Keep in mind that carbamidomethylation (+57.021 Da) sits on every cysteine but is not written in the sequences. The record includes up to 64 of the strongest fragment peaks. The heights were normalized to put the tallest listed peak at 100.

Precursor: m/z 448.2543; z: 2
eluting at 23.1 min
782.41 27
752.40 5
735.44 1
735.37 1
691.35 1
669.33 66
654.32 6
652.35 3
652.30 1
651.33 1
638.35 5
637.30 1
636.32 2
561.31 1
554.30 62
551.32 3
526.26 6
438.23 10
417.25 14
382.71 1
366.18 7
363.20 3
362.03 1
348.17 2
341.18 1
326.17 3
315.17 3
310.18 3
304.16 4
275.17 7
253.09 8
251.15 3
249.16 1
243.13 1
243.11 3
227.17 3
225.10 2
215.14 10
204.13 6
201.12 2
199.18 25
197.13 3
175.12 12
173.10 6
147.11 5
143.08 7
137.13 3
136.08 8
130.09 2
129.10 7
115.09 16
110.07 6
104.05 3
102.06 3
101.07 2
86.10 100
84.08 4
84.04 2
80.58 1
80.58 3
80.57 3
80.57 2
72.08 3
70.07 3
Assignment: IIDHIER
Conf.: 0.99
Modified residues: none | Explained intensity: 69% | Bonds covered: 6 of 6 | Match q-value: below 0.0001 | Residues whose order the peaks leave open: none
Annotated peaks: 86.10 immonium L/I, 669.33 y_5, 554.30 y_4, 782.41 y_6, 199.18 a_2, 417.25 y_3, 175.12 y_1, 215.14 int IE-CO, 253.09 int DH, 366.18 int IDH, 110.07 immonium H, 304.16 y_2, 227.17 b_2, 102.06 immonium E, 326.17 y_5-H2O++, 251.15 int HI, 84.04 immonium E-H2O, 225.10 int DH-CO, 652.30 y_5-NH3, 382.71 y_6-H2O++, 243.13 int IE

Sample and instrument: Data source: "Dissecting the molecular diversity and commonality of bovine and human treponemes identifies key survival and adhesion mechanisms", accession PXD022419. Sample conditions: organism: Treponema phagedenis; material: cell pellet. Proteins were digested with trypsin. Acquisition instrument: Q Exactive.